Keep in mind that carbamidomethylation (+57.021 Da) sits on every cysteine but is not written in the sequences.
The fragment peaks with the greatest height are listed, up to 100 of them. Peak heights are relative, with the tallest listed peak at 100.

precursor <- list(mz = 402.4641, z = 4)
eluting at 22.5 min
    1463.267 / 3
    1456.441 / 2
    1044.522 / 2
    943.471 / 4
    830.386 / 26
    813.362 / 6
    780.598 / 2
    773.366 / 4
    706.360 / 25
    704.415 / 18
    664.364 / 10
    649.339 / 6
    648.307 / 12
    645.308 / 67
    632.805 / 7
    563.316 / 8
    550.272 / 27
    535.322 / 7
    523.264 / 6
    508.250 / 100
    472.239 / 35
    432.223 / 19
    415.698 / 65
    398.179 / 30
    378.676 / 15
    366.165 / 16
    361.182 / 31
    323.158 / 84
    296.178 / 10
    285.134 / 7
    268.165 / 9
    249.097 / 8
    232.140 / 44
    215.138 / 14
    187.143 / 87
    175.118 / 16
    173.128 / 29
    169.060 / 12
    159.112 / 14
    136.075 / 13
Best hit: TIKGYTLGQHFEGR [99%]
Elemental formula: C72H111N21O21
Calculated mass: 1605.8263 Da
Explained intensity: 72%
Backbone bonds with an ion: 11 of 13
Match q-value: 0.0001
Species: Mycolicibacterium smegmatis
Measured neutral mass: 1605.827 Da
Order not shown by the fragments: T1-I2, G4-Y5
What each peak is: Y immonium = 136.075, y1 = 175.118, a2 = 187.143, b2 = 215.138, y2 = 232.140, internal-HF = 285.134, y5^2 = 323.158, y3 = 361.182, y6-NH3^2 = 378.676, y7^2 = 415.698, y8^2 = 472.239, y4 = 508.250, a5 = 535.322, b5 = 563.316, y11^2 = 632.805, y5 = 645.308, b6 = 664.364, y6 = 773.366, y7-NH3 = 813.362, y7 = 830.386, y8 = 943.471, y9 = 1044.522

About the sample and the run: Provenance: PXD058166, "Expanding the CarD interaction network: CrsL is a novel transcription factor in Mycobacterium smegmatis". The specimen is from Mycolicibacterium smegmatis. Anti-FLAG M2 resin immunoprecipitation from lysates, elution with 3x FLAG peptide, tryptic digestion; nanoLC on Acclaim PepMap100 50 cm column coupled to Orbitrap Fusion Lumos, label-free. Sample details: material: cells; genotype: ApeB-FLAG; treatment: anhydrotetracycline induction; dose: 10 ng/mL anhydrotetracycline; time: stationary phase (24 h); medium: Middlebrook 7H9 with 0.2% glycerol and 0.05% Tween 80; extract: anti-FLAG immunoprecipitation eluate. The proteins underwent trypsin digestion. For these measurements the instrument was Orbitrap Fusion Lumos and fragmentation was done by HCD.